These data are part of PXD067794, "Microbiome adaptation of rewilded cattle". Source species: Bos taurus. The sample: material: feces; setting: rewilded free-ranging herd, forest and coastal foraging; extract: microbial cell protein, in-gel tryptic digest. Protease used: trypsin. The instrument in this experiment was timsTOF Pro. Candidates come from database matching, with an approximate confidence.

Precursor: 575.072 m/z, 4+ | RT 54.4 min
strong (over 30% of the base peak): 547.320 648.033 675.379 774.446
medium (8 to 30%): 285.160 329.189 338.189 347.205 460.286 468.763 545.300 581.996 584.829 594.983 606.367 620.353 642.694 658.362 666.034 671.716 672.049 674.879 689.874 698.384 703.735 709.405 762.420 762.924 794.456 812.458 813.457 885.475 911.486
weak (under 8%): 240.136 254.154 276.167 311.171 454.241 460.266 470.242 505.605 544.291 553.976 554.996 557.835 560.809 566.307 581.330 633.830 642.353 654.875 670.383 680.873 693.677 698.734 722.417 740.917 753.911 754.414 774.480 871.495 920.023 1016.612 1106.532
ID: GNLASIHSLKFNLQVQSLATR
Reliability: firm
PTMs: none
Monoisotopic mass: 2296.2652 Da
Explained intensity: 62%
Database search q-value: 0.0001
Precursor neutral mass: 2296.259 Da
Order taken from the database: G1-N2, S5-I6, H7-F11, N12-L13, T20-R21
Explained peaks: y5 = 547.32, y6 = 675.38, y7 = 774.45, y17(3+) = 648.03, y18(3+) iso1 = 672.05, y19(3+) = 709.41, y18(3+) = 671.72, y6-NH3 = 658.36, b11(2+) = 584.83, y3 = 347.21, y3-H2O = 329.19, b13(2+) = 698.38, y8-NH3 = 885.48, b14(2+) iso1 = 762.92, y4 = 460.29, b3 = 285.16, b14(2+) = 762.42, y14-NH3(2+) = 794.46, b13-NH3(2+) = 689.87, y6(2+) = 338.19, b14-NH3(2+) iso1 = 754.41, y2 = 276.17, b14-NH3(2+) = 753.91, y15(3+) = 581.33, y15(2+) = 871.50